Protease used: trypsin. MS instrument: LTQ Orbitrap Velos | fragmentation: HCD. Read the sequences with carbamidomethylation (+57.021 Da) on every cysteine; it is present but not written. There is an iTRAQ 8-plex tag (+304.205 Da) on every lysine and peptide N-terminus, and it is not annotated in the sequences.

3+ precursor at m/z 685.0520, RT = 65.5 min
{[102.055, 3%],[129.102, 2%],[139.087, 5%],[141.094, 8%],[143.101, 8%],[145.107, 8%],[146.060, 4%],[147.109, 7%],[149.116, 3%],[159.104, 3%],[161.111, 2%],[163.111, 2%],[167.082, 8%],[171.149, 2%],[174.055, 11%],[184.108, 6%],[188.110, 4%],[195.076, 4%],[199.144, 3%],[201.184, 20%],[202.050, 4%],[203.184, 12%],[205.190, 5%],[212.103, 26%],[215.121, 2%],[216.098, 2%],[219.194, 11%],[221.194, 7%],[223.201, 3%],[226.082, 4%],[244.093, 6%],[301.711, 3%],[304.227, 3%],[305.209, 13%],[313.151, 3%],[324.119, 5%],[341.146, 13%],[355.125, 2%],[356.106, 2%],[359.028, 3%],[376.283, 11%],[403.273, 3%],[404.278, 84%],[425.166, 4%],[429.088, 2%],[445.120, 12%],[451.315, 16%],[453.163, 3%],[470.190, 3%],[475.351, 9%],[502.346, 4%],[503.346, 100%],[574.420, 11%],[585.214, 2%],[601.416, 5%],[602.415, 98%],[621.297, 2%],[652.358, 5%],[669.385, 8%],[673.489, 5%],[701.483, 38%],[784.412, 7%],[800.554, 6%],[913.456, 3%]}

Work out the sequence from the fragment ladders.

The precursor m/z of 685.0520 at charge 3+ translates to a neutral mass of 2052.134 Da.

y series, read from the C-terminus, starting from water plus a proton (19.018):
y1 451.315: +432.297 = K(+304.21)
y 669.385: +218.070 = a gap (could be A + M(+15.99), or M + S, in either order)
y 784.412: +115.027 = D
y 913.456: +129.044 = E
MH+ minus the last y ion: 1139.69 = a gap, not read here

b series, read from the N-terminus, beginning at a proton (1.007):
b1 404.278: +403.271 = V with the terminal +304.21
b2 503.346: +99.068 = V
b3 602.415: +99.069 = V
b4 701.483: +99.068 = V
b5 800.554: +99.071 = V

Given the precursor mass, the b ion at 800.554 and the y ion at 913.456 break bonds that are 340.14 apart: a gap, not read here

Result: VVVVV(340.14 Da)ED(218.070 Da)K, incomplete where a mass is shown.

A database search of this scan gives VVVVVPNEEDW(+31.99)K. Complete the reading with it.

340.14: PNE, 340.138 by calculation
218.070: W(+31.99), 218.069 by calculation
Calculated mass 2052.135 Da; observed 2052.134 Da.

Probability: 90%
Labelled peaks: 503.346 b2; 602.415 b3; 404.278 b1; 701.483 b4; 212.103 PN internal; 451.315 y1; 305.209 whole tag; 341.146 PNE internal; 574.420 a3; 376.283 a1; 475.351 a2; 669.385 y2; 784.412 y3; 184.108 PN-CO internal; 800.554 b5; 244.093 NE internal; 673.489 a4; 652.358 y2-NH3; 226.082 NE-H2O internal; 102.055 imm E; 913.456 y4; 199.144 VV internal; 470.190 PNEE internal; 216.098 NE-CO internal; 171.149 VV-CO internal; 585.214 PNEED internal